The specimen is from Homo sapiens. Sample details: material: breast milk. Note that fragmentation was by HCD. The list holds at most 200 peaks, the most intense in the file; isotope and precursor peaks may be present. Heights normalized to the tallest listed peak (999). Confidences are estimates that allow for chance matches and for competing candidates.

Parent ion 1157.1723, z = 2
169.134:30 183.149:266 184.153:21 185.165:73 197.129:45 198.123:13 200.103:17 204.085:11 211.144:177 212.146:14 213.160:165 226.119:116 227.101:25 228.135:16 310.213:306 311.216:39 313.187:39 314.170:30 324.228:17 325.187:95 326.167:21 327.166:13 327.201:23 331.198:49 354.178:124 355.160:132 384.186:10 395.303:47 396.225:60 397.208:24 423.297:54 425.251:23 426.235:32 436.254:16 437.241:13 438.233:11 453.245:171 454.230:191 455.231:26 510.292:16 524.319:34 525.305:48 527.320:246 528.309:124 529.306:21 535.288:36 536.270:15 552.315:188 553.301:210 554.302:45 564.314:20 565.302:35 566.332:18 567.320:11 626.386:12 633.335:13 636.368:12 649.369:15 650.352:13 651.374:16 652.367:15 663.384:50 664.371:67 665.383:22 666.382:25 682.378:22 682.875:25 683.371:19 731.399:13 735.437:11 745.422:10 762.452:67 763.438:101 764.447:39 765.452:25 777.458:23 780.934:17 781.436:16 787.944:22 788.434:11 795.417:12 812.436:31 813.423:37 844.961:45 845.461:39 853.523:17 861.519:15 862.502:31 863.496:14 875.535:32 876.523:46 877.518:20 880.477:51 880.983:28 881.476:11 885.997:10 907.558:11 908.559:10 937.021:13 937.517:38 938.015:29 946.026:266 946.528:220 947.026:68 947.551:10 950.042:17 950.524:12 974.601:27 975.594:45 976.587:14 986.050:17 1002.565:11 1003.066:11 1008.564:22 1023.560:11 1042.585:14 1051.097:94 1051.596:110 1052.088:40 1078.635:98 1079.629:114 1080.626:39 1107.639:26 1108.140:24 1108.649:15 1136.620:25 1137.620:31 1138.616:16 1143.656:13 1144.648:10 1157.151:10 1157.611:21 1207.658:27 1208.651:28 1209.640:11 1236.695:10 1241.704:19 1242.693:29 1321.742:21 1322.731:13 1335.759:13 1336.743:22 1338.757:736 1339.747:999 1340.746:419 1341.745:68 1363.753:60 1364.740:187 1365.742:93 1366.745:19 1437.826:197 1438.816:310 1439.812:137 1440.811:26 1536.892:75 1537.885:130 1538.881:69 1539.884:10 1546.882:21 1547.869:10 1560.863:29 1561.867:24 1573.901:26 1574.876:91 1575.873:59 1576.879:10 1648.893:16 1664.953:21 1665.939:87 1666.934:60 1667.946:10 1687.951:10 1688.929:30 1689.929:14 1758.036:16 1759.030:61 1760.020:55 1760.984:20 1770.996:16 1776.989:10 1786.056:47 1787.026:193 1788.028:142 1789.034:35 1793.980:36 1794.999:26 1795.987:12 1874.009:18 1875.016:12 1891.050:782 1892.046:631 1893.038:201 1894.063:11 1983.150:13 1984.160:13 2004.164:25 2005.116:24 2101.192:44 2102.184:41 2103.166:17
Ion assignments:
331.198 → y3
527.320 → y5
626.386 → y6
853.523 → y8
1078.635 → y10
1241.704 → y11
1338.757 → y12
1437.826 → y13
1536.892 → y14
1665.939 → y15
1793.980 → y16
1891.050 → y17
946.026 → y17²⁺
1002.565 → y18²⁺
2101.192 → y19
1051.097 → y19²⁺
1107.639 → y20²⁺
213.160 → b2
310.213 → b3
423.297 → b4
777.458 → b7
876.523 → b8
975.594 → b9
1687.951 → b15
1787.026 → b16
1983.150 → b18
313.187 → y3-H2O
314.170 → y3-NH3
510.292 → y5-NH3
1321.742 → y12-NH3
1648.893 → y15-NH3
1874.009 → y17-NH3
937.517 → y17-NH3²⁺
1042.585 → y19-NH3²⁺
185.165 → a2
395.303 → a4
1759.030 → a16
169.134 → int. VP-CO
183.149 → int. LP-CO
197.129 → int. VP
198.123 → int. PQ-CO
200.103 → int. QA
211.144 → int. LP
226.119 → int. PQ
228.135 → int. VQ
324.228 → int. LPI
325.187 → int. PVQ
355.160 → int. PQQ[+0.9840]
396.225 → int. PVQA
436.254 → int. PIPQ
454.230 → int. PQQ[+0.9840]V
553.301 → int. PQQ[+0.9840]VV
565.302 → int. PIPQQ[+0.9840]
650.352 → int. PQQ[+0.9840]VVP
664.371 → int. PIPQQ[+0.9840]V
184.153 → int. LP-CO iso1
212.146 → int. LP iso1
311.216 → b3 iso1
455.231 → int. PQQ[+0.9840]V iso1
554.302 → int. PQQ[+0.9840]VV iso1
877.518 → b8 iso1
938.015 → y17-NH3²⁺ iso1
946.528 → y17²⁺ iso1
947.026 → y17²⁺ iso2
1003.066 → y18²⁺ iso1
1051.596 → y19²⁺ iso1
1079.629 → y10 iso1
1080.626 → y10 iso2
1108.140 → y20²⁺ iso1
1108.649 → y20²⁺ iso2
1537.885 → y14 iso1
1538.881 → y14 iso2
1539.884 → y14 iso3
1666.934 → y15 iso1
1667.946 → y15 iso2
1760.020 → a16 iso1
1788.028 → b16 iso1
1789.034 → b16 iso2
1875.016 → y17-NH3 iso1
1892.046 → y17 iso1
1893.038 → y17 iso2
1984.160 → b18 iso1
2102.184 → y19 iso1
Peptide call: VLPIPQQ[+0.9840]VVPYPQRAVPVQAL [fair] / VLPIPQ[+0.9840]QVVPYPQRAVPVQAL [speculative]
These differ only in where the modification sits.
Measured neutral mass: 2312.330 Da